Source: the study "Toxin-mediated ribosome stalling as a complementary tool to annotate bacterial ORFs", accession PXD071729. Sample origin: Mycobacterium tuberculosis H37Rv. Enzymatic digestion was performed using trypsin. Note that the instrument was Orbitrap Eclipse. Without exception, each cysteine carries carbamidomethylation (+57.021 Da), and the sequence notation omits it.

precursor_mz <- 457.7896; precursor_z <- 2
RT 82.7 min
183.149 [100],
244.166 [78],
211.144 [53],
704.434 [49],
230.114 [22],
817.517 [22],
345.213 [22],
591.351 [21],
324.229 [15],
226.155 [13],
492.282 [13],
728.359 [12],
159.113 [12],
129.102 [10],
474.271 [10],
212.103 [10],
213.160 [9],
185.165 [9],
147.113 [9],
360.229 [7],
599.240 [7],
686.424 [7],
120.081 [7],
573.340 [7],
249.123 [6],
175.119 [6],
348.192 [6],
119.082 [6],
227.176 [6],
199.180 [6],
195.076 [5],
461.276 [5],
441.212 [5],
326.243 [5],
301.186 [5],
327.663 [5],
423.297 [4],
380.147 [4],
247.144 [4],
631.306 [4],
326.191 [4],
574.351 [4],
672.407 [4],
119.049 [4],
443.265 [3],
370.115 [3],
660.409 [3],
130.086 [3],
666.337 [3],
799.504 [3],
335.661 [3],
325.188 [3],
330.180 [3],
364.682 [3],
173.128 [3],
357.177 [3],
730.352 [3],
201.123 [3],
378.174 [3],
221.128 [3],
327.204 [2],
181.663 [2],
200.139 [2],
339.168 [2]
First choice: PLIVFTPK 0.99
Chemical formula: C46H75N9O10 | Calculated monoisotopic mass: 913.5637 Da | Matched intensity: 76% | Organism: Mycobacterium tuberculosis | Measured neutral mass: 913.565 Da
Peak annotations: 147.113 [y1+] | 244.166 [y2+] | 345.213 [y3+] | 492.282 [y4+] | 591.351 [y5+] | 704.434 [y6+] | 817.517 [y7+] | 211.144 [b2+] | 324.229 [b3+] | 423.297 [b4+] | 129.102 [y1-H2O+] | 130.086 [y1-NH3+] | 226.155 [y2-H2O+] | 327.204 [y3-H2O+] | 474.271 [y4-H2O+] | 573.340 [y5-H2O+] | 686.424 [y6-H2O+] | 799.504 [y7-H2O+] | 183.149 [a2+] | 185.165 [int. IV-CO] | 199.180 [int. LI-CO] | 213.160 [int. IV] | 221.128 [int. FT-CO] | 227.176 [int. LI] | 247.144 [int. VF] | 249.123 [int. FT] | 326.243 [int. LIV] | 330.180 [int. VFT-H2O] | 348.192 [int. VFT] | 360.229 [int. IVF] | 461.276 [int. IVFT] | 120.081 [Imm-F]